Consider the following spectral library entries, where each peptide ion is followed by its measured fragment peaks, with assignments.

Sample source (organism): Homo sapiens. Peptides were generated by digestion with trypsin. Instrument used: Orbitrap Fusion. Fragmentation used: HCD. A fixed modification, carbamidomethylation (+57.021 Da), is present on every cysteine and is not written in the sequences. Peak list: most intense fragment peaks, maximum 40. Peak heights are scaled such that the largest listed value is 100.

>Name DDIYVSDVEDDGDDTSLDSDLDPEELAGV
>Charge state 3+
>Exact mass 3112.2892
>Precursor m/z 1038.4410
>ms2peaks
	118.09 = 14 y1
	129.10 = 15
	173.48 = 33
	173.49 = 56
	175.11 = 71 y2
	204.09 = 18
	246.14 = 36 y3
	274.09 = 31
	292.10 = 14
	344.15 = 41 b3
	356.15 = 25 internal PEE
	359.23 = 19 y4
	362.11 = 17
	469.23 = 22 internal PEEL
	479.21 = 20 a4
	507.21 = 49 b4
	540.27 = 15 internal PEELA
	578.28 = 13 a5
	606.28 = 100 b5
	616.27 = 13
	655.29 = 20
	693.31 = 21 b6
	714.37 = 83 y7
	808.34 = 19 b7
	829.39 = 47 y8
	907.40 = 55 b8
	918.87 = 13
	942.47 = 16 y9
	1007.35 = 18
	1014.42 = 14
	1036.45 = 34 b9
	1066.72 = 12
	1085.46 = 19
	1144.53 = 19 y11
	1151.47 = 13 b10
	1249.47 = 13
	1259.56 = 29 y12
	1266.49 = 14 b11
	1364.49 = 15
	1372.65 = 12 y13
How sure: 0.99